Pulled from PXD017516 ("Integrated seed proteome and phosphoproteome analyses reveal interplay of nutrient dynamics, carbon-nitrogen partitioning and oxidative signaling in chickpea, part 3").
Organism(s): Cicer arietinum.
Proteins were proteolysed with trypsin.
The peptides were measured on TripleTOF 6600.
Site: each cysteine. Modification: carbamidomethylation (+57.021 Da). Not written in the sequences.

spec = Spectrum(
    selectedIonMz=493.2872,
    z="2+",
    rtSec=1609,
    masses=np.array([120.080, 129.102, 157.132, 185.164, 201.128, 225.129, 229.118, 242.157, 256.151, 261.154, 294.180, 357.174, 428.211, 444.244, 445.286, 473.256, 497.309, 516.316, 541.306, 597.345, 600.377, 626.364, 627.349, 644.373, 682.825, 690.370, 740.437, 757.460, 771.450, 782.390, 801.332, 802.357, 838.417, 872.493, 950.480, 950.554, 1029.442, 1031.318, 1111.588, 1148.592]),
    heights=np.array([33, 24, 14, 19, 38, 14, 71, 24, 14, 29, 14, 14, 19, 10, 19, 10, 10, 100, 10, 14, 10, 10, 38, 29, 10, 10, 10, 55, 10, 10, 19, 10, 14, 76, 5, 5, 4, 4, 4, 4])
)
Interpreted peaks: y2 +NK = 261.154 | y5 +ALA = 516.316 | y6 +Q = 644.373 | y7 +L = 757.460 | y8 +D = 872.493 | b2 +ID = 229.118 | b5 +LQA = 541.306 | y1-H2O = 129.102 | y6-NH3 = 627.349 | y7-NH3 = 740.437
Candidate sequences:
1. IDLQALANK | 99%
Modified residues: none | Formula: C43H76N12O14 | Calculated monoisotopic mass: 984.5604 Da | Mass error: -0.6 ppm | Matched intensity: 53% | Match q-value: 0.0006 | Protein match: Transcription elongation factor SPT5 (LOC101515779, A0A1S2YBZ9) | Location: 311-319 | Taxon: Cicer arietinum | Neutral mass: 984.560 Da